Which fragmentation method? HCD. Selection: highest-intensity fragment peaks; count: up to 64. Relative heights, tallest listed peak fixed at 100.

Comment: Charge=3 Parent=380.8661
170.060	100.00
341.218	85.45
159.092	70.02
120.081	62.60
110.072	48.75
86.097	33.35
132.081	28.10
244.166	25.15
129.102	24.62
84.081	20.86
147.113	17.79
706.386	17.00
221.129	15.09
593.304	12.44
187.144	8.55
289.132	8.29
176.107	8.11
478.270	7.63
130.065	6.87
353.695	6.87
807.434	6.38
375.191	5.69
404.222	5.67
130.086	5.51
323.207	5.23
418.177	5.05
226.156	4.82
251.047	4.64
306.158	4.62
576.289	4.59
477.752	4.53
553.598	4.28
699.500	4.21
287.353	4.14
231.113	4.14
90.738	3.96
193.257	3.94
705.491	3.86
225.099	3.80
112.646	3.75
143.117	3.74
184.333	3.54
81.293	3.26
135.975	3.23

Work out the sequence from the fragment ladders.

The precursor's neutral mass is 1139.576 Da, given m/z 380.8661 and charge 3+.

y series | from C-terminus | start H2O + H+ (19.018):
y1 147.113: +128.095 = K
y2 244.166: +97.053 = P
y3 341.218: +97.052 = P
y4 478.270: +137.052 = H
y5 593.304: +115.034 = D
y6 706.386: +113.082 = L/I
y7 807.434: +101.048 = T
From the last y ion to the intact peptide (MH+): 333.15 = maybe F + W; order not shown

Reading, N- to C-terminus: [333.15]TLDHPPK (unresolved stretches are given as masses). L stands for leucine or isoleucine, which have the same mass.

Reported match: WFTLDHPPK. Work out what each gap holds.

- WF: calculated 333.148, observed 333.15
Peptide mass: 1139.576 Da (calculated).

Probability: 99%
Labelled peaks: {"imm K-NH3": 84.08, "imm L/I": 86.10, "imm H": 110.07, "imm F": 120.08, "y1-H2O": 129.10, "y1-NH3": 130.09, "y1": 147.11, "imm W": 159.09, "y2-H2O": 226.16, "y2": 244.17, "a2": 306.16, "y3-H2O": 323.21, "y3": 341.22, "y6 2+": 353.70, "parent-NH3 3+": 375.19, "y7 2+": 404.22, "y8 2+": 477.75, "y4": 478.27, "y5": 593.30, "y6": 706.39, "y7": 807.43}